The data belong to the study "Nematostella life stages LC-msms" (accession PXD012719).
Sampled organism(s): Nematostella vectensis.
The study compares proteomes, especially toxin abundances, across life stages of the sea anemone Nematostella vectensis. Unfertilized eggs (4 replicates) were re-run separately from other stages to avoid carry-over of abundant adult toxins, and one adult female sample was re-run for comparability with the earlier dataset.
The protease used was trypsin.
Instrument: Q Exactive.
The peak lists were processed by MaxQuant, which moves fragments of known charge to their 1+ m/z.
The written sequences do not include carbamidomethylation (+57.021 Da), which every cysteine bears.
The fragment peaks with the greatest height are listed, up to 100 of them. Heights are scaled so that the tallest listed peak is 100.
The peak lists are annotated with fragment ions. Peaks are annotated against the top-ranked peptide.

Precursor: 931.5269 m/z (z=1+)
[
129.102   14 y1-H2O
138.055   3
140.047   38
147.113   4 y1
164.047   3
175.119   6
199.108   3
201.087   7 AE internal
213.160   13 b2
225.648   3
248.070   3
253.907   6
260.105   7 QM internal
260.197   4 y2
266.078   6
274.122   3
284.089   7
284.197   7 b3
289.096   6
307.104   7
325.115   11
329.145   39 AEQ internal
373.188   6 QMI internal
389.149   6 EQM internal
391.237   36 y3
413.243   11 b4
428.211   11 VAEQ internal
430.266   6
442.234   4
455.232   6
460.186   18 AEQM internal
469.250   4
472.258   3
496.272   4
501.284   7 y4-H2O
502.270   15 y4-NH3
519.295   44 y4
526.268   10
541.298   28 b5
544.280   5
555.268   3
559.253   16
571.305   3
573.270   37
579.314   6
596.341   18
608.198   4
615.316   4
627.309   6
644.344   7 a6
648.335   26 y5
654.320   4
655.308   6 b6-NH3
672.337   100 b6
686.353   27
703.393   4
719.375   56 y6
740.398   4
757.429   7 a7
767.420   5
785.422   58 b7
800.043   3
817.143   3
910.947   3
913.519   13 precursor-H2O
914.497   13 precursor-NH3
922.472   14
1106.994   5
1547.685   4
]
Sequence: LVAEQMIK, 99%
Cleavages seen: 6 of 7
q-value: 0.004
Protein match: 3-hydroxyacyl-CoA dehydrogenase type-2 (NEMVEDRAFT_v1g163220, A7RVM2)
Position in protein: 129-136
Taxon: Nematostella vectensis
Precursor neutral mass: 930.520 Da
Order taken from the database: L1-V2